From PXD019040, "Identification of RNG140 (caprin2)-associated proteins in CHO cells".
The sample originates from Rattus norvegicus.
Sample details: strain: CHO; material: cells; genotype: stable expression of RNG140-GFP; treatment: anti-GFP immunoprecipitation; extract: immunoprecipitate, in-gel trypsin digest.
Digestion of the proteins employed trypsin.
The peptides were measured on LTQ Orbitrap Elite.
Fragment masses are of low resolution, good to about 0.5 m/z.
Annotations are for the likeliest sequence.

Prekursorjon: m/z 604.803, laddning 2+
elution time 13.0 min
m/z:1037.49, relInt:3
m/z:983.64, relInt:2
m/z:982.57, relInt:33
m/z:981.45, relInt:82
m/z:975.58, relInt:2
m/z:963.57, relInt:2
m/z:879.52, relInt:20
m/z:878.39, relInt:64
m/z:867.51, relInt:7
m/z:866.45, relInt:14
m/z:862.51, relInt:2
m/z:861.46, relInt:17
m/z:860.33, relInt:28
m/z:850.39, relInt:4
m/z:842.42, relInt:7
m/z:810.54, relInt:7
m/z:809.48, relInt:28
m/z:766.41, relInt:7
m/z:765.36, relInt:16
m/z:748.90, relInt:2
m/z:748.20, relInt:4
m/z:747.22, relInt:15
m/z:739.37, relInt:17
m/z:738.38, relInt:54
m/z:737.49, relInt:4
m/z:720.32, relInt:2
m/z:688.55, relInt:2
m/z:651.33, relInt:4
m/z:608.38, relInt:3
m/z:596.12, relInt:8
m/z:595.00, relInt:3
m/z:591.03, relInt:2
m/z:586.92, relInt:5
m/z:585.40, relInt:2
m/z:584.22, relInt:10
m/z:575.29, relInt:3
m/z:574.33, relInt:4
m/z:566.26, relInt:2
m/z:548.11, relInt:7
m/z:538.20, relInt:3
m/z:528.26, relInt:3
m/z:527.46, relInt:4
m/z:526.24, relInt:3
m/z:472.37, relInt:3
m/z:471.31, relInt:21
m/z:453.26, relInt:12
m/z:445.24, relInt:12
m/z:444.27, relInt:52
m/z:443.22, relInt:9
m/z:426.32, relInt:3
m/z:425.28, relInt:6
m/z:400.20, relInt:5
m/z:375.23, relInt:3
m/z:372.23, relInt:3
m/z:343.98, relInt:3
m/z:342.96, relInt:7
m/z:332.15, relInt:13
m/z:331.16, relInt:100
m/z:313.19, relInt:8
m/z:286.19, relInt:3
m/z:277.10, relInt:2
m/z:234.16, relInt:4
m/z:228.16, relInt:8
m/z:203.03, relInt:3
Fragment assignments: 234.16 -> y2, 331.16 -> y3, 444.27 -> y4, 738.38 -> y6, 809.48 -> y7, 866.45 -> y8, 981.45 -> y9, 228.16 -> b3, 400.20 -> b5, 471.31 -> b6, 765.36 -> b8, 878.39 -> b9, 975.58 -> b10, 313.19 -> y3-H2O, 720.32 -> y6-H2O, 453.26 -> b6-H2O, 584.22 -> b7-H2O, 747.22 -> b8-H2O, 860.33 -> b9-H2O, 372.23 -> a5, 443.22 -> a6, 850.39 -> a9, 445.24 -> y4 iso1, 472.37 -> b6 iso1, 585.40 -> b7-H2O iso1, 739.37 -> y6 iso1, 766.41 -> b8 iso1, 810.54 -> y7 iso1, 861.46 -> b9-H2O iso1, 867.51 -> y8 iso1, 879.52 -> b9 iso1, 982.57 -> y9 iso1
Rank 1: GGLN(+0.98)GAMYLPSK (prob. 99%)
PTMs: deamidation on N4
Elemental formula: C53H85N13O17S
Explained intensity: 84%
Bonds covered: 7 of 11
Organism: Rattus norvegicus
Measured neutral mass: 1207.591 Da
Stretches of unproven order: G1-L3, M7-Y8, S11-K12